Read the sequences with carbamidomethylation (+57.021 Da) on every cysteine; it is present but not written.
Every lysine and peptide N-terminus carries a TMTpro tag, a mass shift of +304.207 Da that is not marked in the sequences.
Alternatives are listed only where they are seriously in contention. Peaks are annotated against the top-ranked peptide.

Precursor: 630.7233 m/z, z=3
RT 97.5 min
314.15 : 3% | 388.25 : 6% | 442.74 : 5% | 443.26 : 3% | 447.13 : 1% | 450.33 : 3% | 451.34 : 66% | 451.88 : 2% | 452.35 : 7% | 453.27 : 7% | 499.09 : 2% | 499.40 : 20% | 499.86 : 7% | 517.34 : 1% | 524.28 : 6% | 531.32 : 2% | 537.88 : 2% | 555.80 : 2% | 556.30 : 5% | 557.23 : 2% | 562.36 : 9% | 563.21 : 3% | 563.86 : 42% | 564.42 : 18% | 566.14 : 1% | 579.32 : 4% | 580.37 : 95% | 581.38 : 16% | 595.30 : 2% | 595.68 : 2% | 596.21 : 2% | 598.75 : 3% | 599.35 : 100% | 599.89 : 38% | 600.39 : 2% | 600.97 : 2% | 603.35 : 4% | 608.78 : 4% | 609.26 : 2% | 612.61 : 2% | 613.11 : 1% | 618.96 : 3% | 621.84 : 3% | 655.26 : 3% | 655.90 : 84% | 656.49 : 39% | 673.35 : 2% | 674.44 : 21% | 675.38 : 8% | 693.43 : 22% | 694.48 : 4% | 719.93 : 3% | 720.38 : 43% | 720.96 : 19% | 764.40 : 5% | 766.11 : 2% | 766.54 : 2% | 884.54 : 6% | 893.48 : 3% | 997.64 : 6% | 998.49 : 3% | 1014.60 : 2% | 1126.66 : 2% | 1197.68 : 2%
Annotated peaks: 599.35 is b9^2, 580.37 is y2, 655.90 is b10^2, 451.34 is y1, 720.38 is b11^2, 563.86 is b8^2, 693.43 is y3, 674.44 is b4, 499.40 is b7^2, 581.38 is y2 13C, 562.36 is y2-18, 997.64 is b7, 884.54 is b6, 442.74 is b6^2, 764.40 is y4, 603.35 is b3, 694.48 is y3 13C, 893.48 is y5, 563.21 is y2-18 13C, 998.49 is b7 13C, 1126.66 is b8, 1197.68 is b9
Proposed peptides:
- NIAAPLIEAIEK [99%]
Modifications: only the fixed ones
Calculated monoisotopic mass: 1889.1483 Da
Mass error: -0.1 ppm
Share of listed intensity explained: 71%
Bond coverage: 8 of 11

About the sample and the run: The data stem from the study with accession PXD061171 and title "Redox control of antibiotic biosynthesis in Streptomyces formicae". Material from Streptomyces formicae was analysed. Conditions of this sample: material: whole-cell biomass; medium: SFM agar; time: 5 days growth. The proteins had been digested by trypsin. Setup: Orbitrap Eclipse, CID. Fragment tolerance: 0.5 m/z.